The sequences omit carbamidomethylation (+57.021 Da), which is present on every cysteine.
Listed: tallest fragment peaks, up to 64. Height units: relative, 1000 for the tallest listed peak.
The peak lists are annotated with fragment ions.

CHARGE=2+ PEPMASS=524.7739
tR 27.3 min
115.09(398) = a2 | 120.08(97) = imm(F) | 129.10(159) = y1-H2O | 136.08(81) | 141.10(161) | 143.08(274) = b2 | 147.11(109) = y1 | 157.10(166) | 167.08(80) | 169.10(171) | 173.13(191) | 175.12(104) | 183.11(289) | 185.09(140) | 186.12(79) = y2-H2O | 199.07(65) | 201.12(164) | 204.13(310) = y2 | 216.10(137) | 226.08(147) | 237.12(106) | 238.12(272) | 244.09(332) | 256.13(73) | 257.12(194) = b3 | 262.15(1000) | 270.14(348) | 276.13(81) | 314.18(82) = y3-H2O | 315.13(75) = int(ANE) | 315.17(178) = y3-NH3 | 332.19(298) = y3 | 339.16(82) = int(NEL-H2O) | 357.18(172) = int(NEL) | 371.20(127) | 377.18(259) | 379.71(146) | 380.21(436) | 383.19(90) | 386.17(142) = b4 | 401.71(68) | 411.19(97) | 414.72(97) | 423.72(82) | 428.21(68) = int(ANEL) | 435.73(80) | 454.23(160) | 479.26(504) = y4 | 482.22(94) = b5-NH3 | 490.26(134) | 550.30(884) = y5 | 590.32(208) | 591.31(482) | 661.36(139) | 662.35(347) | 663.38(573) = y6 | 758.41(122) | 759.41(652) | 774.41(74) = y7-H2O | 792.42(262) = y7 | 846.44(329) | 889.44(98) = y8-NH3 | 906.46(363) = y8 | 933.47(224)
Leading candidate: AANELAFQGK
ID confidence: very high
Elemental formula: C46H73N13O15 | Error: -1.6 ppm | Bonds covered: 8 of 9 | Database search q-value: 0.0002 | Protein match: NADH dehydrogenase subunit L (nuoL, A5FKJ6) | Protein positions: 589-598 | Protein's organism: Flavobacterium johnsoniae | Residues the ladder does not order: none

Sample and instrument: Taxon: Flavobacterium johnsoniae UW101. Recorded for this sample: strain: UW101; extract: SDS-PAGE gel bands, trypsin digest. Protease: trypsin. Recorded on Orbitrap Fusion Lumos.